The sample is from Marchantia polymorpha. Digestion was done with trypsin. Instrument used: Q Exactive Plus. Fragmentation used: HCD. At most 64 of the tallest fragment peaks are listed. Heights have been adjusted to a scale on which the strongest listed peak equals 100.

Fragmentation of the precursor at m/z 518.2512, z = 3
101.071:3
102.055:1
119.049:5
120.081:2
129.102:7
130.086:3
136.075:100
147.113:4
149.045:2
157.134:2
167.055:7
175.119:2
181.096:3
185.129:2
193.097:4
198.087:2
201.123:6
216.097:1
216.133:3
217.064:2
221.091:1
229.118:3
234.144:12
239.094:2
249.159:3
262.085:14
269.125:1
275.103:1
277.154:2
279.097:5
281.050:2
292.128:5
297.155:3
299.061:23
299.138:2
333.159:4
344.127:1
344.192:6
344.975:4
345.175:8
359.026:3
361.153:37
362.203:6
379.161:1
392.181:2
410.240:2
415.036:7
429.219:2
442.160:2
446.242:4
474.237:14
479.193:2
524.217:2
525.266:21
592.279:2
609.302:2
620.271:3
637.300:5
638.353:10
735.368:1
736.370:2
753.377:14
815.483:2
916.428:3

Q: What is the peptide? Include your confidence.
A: M[Oxidation]NVIYYDLYQSK [almost certain, 99%]

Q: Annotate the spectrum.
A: 101.071 [Q immonium] | 129.102 [y1-H2O] | 130.086 [y1-NH3] | 136.075 [Y immonium] | 147.113 [y1] | 198.087 [b2-CH4SO] | 201.123 [DL-CO internal] | 216.097 [QS internal] | 216.133 [y2-H2O] | 229.118 [DL internal] | 234.144 [y2] | 249.159 [IY-CO internal] | 262.085 [b2] | 277.154 [IY internal] | 279.097 [YD internal] | 292.128 [YQ internal] | 297.155 [b3-CH4SO] | 333.159 [a3] | 344.127 [b3-NH3] | 344.192 [y3-H2O] | 345.175 [y3-NH3] | 361.153 [b3] | 362.203 [y3] | 379.161 [YQS internal] | 392.181 [YDL internal] | 410.240 [b4-CH4SO] | 442.160 [YYD internal] | 446.242 [a4] | 474.237 [b4] | 525.266 [y4] | 609.302 [a5] | 620.271 [b5-NH3] | 637.300 [b5] | 638.353 [y5] | 735.368 [y6-H2O] | 736.370 [b6-CH4SO] | 753.377 [y6]

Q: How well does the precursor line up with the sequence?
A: Error +2.5 ppm vs. calculated m/z 518.2499.

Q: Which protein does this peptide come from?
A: glycerate dehydrogenase (AXG93_3384s1960, A0A176WGK2), residues 244 to 255.

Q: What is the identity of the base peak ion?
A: The peak at m/z 136.075 comes from Y immonium, that is, the immonium ion of tyrosine.

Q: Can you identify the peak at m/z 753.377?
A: The annotation at m/z 753.377 is y6, which stands for the last 6 residues (DLYQSK), charge 1+.